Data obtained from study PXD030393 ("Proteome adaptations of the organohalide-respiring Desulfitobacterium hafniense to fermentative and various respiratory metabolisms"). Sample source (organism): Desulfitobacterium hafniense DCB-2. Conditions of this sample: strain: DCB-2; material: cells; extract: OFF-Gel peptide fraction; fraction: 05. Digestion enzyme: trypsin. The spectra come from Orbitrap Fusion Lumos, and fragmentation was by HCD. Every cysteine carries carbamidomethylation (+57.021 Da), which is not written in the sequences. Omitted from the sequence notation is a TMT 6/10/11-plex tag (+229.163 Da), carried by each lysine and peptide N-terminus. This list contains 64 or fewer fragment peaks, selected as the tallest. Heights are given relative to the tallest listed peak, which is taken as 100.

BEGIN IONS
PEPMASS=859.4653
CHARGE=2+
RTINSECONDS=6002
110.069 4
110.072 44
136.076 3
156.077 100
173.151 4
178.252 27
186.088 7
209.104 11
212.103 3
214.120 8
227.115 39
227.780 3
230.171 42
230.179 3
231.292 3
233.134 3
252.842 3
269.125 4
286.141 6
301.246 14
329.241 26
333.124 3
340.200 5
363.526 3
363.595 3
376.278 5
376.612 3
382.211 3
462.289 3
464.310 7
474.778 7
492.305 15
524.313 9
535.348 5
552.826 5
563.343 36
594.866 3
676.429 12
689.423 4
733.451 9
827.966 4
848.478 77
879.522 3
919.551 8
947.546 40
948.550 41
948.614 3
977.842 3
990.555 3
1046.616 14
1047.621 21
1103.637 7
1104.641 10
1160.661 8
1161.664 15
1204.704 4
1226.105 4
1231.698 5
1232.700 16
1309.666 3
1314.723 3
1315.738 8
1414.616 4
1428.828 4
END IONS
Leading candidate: VYALGDVVGGAM[Oxidation]LAH
Match probability: 99%
Share of listed intensity explained: 74%; Species: Desulfitobacterium hafniense; Stretches of unproven order: none
Marked peaks: 110.07 imm(H), 136.08 imm(Y), 156.08 y1, 186.09 int(GGA), 209.10 y2-H2O, 214.12 int(VGG), 227.12 y2, 230.17 intact tag, 286.14 int(LGD), 301.25 a1, 329.24 b1, 333.12 int(GGAM[Oxidation]), 340.20 y3, 464.31 a2, 492.31 b2, 535.35 a3, 563.34 b3, 676.43 b4, 733.45 b5, 848.48 b6, 919.55 a7, 947.55 b7, 948.55 b7 isotope, 1046.62 b8, 1103.64 b9, 1160.66 b10, 1231.70 b11